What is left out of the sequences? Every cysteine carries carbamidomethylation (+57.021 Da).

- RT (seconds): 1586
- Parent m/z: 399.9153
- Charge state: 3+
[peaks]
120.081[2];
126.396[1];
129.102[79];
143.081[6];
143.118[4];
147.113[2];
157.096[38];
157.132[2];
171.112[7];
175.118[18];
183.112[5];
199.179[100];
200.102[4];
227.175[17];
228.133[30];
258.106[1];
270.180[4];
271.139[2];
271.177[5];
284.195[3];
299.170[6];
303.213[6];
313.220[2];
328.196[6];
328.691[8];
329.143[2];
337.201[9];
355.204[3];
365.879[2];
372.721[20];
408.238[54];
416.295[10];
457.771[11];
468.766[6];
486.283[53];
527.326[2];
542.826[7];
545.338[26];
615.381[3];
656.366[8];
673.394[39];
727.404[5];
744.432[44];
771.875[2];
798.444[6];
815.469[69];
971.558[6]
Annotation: 175.118 y1 +R; 303.213 y2 +K; 416.295 y3 +I; 545.338 y4 +E; 673.394 y5 +Q; 337.201 y5++; 744.432 y6 +A; 372.721 y6++; 815.469 y7 +A; 408.238 y7++; 457.771 y8++ +V; 971.558 y9 +G; 486.283 y9++; 542.826 y10++ +I; 227.175 b2 +LI; 284.195 b3 +G; 527.326 y4-H2O; 656.366 y5-NH3; 328.196 y5-H2O++; 328.691 y5-NH3++; 727.404 y6-NH3; 798.444 y7-NH3; 199.179 a2; 129.102 internal-GV-CO; 143.081 internal-AA; 143.118 internal-IG-CO; 157.096 internal-GV; 171.112 internal-IG; 200.102 internal-AQ; 228.133 internal-GVA; 258.106 internal-QE; 270.180 internal-IGV; 271.139 internal-AAQ; 299.170 internal-GVAA; 329.143 internal-AQE
Sequence: LIGVAAQEIKR
Estimated confidence: 0.99
PTMs: none; Chemical formula: C53H96N16O15; Precursor error: -0.0 ppm; Share of listed intensity explained: 95%; Bonds covered: 10 of 10; Source protein: Succinate--CoA ligase [GDP-forming] subunit beta, mitochondrial (sucg-1, P53589); Location: 201-211; Taxon: Caenorhabditis elegans; Observed mass: 1196.724 Da; Residues the ladder does not order: none

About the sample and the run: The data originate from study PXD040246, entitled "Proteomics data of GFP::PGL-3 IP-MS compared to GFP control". The sample is from Caenorhabditis elegans. Sample details: material: embryos; treatment: heat stress (26 °C); extract: GFP-Trap immunoprecipitation. Proteolytic enzyme: trypsin. Instrument and fragmentation method: Orbitrap Exploris 480, HCD.